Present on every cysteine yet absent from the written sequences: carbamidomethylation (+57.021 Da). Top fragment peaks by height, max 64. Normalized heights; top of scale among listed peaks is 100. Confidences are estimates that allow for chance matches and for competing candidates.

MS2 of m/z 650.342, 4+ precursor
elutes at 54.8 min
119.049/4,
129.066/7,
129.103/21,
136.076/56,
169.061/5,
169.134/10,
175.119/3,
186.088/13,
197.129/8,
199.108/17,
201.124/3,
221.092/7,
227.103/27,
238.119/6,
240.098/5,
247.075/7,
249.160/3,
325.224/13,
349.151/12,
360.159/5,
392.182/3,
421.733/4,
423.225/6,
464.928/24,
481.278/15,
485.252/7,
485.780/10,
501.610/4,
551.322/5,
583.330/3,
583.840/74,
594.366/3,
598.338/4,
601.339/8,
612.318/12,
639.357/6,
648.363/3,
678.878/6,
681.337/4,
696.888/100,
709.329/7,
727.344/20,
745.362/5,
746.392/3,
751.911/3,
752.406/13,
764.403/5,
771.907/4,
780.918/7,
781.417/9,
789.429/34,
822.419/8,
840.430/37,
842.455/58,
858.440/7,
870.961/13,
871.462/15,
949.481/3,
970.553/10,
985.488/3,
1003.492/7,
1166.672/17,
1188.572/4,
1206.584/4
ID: EQKIMDLYGQPEPVKPFLFYR
Estimated confidence: 0.99
Formula: C123H184N28O32S; Theoretical neutral mass: 2597.3352 Da; Cleavages seen: 11 of 20; Species: Homo sapiens; Measured neutral mass: 2597.339 Da; Order not shown by the fragments: E1-D6, G9-Q10, P13-V14, P16-F17, F19-Y20
Marked peaks:
696.888: y11++
583.840: y9++
842.455: y6+
136.076: imm Y
840.430: b7-H2O+
789.429: y13++
227.103: int PE
464.928: y11+++
727.344: b6-H2O+
199.108: int PE-CO
1166.672: y9+
871.462: y14++ isotope
481.278: b4-H2O+
325.224: int PVK
186.088: int GQ
870.961: y14++
752.406: y12-NH3++
612.318: b5-H2O+
349.151: int YGQ
169.134: int PV-CO
485.780: y7++
970.553: y7+
781.417: y13-NH3++ isotope
197.129: int PV
858.440: b7+
485.252: y3+
780.918: y13-NH3++
247.075: int MD
221.092: int YG
1003.492: b8-H2O+
423.225: int PEPV
639.357: y10-H2O++
240.098: b2-H2O+
360.159: int IMD
551.322: int PEPVK
745.362: b6+
598.338: y4+
421.733: y6++
1188.572: b10-H2O+
1206.584: b10+
751.911: y12-H2O++
648.363: y10++
175.119: y1+
392.182: int DLY

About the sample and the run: Sample organism: Homo sapiens. The enzyme used for digestion was trypsin. Note that fragmentation was by HCD.